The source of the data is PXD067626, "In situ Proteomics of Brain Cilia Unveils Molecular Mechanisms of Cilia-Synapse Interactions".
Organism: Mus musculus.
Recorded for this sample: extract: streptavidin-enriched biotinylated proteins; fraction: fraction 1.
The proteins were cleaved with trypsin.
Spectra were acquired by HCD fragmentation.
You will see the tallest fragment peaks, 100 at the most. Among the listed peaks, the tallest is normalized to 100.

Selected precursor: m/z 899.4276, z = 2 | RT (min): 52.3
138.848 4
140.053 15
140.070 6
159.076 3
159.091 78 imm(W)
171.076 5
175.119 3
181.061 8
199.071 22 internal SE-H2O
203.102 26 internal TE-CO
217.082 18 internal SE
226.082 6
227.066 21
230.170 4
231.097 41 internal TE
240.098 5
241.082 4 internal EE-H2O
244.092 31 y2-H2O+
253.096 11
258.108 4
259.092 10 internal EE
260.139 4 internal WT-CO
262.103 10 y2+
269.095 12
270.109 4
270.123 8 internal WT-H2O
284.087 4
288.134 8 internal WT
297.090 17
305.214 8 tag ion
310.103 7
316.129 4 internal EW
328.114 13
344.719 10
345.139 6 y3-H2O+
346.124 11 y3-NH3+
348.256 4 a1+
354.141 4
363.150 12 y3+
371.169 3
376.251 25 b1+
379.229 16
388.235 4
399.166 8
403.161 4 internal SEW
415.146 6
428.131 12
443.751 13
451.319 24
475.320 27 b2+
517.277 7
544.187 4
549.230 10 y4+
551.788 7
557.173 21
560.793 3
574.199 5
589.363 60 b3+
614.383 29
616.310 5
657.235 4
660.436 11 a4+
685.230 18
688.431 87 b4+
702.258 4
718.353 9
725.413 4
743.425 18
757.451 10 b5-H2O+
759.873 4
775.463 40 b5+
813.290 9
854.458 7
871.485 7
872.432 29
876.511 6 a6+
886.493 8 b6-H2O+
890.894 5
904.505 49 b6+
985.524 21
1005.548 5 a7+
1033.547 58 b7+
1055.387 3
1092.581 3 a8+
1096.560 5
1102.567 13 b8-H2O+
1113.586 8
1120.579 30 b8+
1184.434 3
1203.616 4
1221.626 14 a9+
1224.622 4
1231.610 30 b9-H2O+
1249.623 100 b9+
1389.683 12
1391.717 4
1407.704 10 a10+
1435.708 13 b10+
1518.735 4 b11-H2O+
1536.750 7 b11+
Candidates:
1. [TMTpro]-AVNVSEESEWTEN (near certain)
Chemical formula: C70[13C]7H117N17[15N]2O30
Precursor error: +1.0 ppm
Cleavages seen: 11 of 12
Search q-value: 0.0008
Organism: Mus musculus